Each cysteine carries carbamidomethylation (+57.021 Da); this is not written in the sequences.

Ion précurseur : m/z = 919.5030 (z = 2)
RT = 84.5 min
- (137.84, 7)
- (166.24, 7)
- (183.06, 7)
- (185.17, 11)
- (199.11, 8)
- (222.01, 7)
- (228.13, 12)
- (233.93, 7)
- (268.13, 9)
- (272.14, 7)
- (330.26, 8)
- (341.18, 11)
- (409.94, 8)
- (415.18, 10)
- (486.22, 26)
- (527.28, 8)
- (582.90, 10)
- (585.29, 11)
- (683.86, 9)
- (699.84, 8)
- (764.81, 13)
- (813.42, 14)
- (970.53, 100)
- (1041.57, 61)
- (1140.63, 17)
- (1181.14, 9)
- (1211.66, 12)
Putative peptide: LVPTSEAVAPQSQELLR, highly likely
Modified residues: none
Intensity explained: 62%
Cleavages seen: 5 of 16
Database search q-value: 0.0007
Observed mass: 1836.991 Da
Residues whose order the peaks leave open: L1-V2, P3-E6, P10-R17
Ion assignments:
- (137.84, 7) ?
- (166.24, 7) ?
- (183.06, 7) ?
- (185.17, 11) a2
- (199.11, 8) internal-PT
- (222.01, 7) ?
- (228.13, 12) ?
- (233.93, 7) ?
- (268.13, 9) ?
- (272.14, 7) ?
- (330.26, 8) ?
- (341.18, 11) ?
- (409.94, 8) ?
- (415.18, 10) internal-PTSE
- (486.22, 26) internal-PTSEA
- (527.28, 8) ?
- (582.90, 10) ?
- (585.29, 11) ?
- (683.86, 9) ?
- (699.84, 8) ?
- (764.81, 13) ?
- (813.42, 14) y15(2+)
- (970.53, 100) y8
- (1041.57, 61) y9
- (1140.63, 17) y10
- (1181.14, 9) ?
- (1211.66, 12) y11

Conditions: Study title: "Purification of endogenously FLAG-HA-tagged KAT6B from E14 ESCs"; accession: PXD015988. The material is from Mus musculus. enzyme=trypsin. For these measurements the instrument was Orbitrap Fusion Lumos and fragmentation was done by HCD.